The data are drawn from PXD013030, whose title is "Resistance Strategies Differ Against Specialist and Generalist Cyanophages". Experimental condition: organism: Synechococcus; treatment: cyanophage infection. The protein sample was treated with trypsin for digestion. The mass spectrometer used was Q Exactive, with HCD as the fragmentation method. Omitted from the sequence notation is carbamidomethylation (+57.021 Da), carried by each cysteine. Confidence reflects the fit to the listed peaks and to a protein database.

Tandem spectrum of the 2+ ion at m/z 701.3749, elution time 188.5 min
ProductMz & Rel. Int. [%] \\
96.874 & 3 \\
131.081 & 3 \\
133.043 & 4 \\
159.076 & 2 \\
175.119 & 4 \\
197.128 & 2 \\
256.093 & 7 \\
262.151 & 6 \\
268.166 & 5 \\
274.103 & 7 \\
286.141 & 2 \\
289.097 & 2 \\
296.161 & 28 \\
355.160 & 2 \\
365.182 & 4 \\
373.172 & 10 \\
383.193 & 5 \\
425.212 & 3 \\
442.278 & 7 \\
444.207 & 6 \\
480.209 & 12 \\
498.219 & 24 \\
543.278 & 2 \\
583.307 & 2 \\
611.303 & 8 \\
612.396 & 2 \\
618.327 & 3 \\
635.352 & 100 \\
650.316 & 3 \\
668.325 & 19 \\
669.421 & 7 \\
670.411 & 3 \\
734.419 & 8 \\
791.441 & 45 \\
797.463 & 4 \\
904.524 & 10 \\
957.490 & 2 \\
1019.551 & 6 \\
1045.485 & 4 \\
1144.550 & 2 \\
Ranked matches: {"[Gln->pyro-Glu]-QIASDLGVPLYSR": "99%"}
Mods: cyclisation to pyroglutamate on the N-terminus
Molecular formula: C63H100N16O20
Calculated mass: 1400.7300 Da
Matched intensity: 87%
Neutral mass: 1400.735 Da
Order not shown by the fragments: Q1-A3, P9-L10
Peak identities:
y1: 175.119
y2: 262.151
y3: 425.212
y5: 635.352
y6: 734.419
y7: 791.441
y8: 904.524
y9: 1019.551
b3: 296.161
b4: 383.193
b5: 498.219
b6: 611.303
b7: 668.325
y5-NH3: 618.327
b4-H2O: 365.182
b5-H2O: 480.209
b7-H2O: 650.316
a2: 197.128
a3: 268.166
a6: 583.307
internal AS-CO: 131.081
internal AS: 159.076
internal ASD-H2O: 256.093
internal ASD: 274.103
internal DLG: 286.141
internal SDLG: 373.172